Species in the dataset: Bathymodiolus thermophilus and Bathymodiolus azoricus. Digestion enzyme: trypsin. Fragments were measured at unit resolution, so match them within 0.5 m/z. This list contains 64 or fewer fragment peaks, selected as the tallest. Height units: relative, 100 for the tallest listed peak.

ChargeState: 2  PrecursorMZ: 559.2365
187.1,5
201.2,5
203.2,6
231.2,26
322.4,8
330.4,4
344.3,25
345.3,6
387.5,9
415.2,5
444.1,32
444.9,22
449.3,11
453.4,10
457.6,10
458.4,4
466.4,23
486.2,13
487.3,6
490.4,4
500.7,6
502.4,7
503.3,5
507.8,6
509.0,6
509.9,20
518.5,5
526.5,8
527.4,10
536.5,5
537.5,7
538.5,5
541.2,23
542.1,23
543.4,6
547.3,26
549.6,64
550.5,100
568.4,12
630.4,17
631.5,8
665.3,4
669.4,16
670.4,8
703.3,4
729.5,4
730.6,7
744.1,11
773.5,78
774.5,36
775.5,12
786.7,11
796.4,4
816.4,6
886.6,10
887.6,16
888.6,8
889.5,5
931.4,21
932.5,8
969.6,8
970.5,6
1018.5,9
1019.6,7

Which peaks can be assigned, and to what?
322.4 (y2 +FR) | 453.4 (y3 +M) | 568.4 (y4 +D) | 669.4 (y5 +T) | 816.4 (y6 +M(ox)) | 931.4 (y7 +D) | 466.4 (y7²⁺) | 1018.5 (y8 +S) | 509.9 (y8²⁺) | 187.1 (b2 +VS) | 449.3 (b4 +DM(ox)) | 665.3 (b6 +TD) | 796.4 (b7 +M) | 550.5 (parent-H2O²⁺) | 670.4 (y5 isotope) | 932.5 (y7 isotope) | 1019.6 (y8 isotope)

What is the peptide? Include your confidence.
VSDM(ox)TDMFR - 99%

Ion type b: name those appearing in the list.
b2, b4, b6 and b7.

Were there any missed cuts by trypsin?
None present.